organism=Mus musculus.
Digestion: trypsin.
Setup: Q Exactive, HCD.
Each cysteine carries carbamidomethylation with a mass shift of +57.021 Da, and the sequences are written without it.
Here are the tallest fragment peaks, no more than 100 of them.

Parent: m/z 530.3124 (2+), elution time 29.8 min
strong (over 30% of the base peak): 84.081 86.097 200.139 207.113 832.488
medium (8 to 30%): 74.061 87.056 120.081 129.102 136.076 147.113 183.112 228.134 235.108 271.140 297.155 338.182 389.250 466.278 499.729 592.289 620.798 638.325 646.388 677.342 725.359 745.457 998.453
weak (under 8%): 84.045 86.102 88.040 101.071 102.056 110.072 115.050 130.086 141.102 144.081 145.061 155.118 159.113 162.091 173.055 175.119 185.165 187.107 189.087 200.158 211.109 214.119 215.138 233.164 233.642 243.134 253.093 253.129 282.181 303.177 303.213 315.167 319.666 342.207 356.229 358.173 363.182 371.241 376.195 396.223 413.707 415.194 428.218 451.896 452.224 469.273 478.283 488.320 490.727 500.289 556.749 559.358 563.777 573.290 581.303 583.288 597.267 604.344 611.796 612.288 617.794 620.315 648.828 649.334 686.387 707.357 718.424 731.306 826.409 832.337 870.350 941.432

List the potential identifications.
NLSVSAVK(gg)K
Posterior probability: 99%
Alternatives: none

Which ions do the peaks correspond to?
147.113 is y(1), 389.250 is y(2), 488.320 is y(3), 559.358 is y(4), 646.388 is y(5), 745.457 is y(6), 832.488 is y(7), 228.134 is b(2), 315.167 is b(3), 129.102 is y(1)-H2O, 130.086 is y(1)-NH3, 371.241 is y(2)-H2O, 211.109 is b(2)-NH3, 297.155 is b(3)-H2O, 396.223 is b(4)-H2O, 87.056 is a(1), 200.139 is a(2), 84.081 is immonium K-NH3, 86.097 is immonium L/I

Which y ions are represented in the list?
y1, y2, y3, y4, y5, y6 and y7.

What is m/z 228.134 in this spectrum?
The ion b(2) accounts for m/z 228.134: the first 2 residues (NL), charge 1+.

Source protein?
ATP-dependent DNA helicase DDX31 (Ddx31, Q6NZQ2), residues 619 to 627.

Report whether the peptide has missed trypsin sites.
The peptide contains none.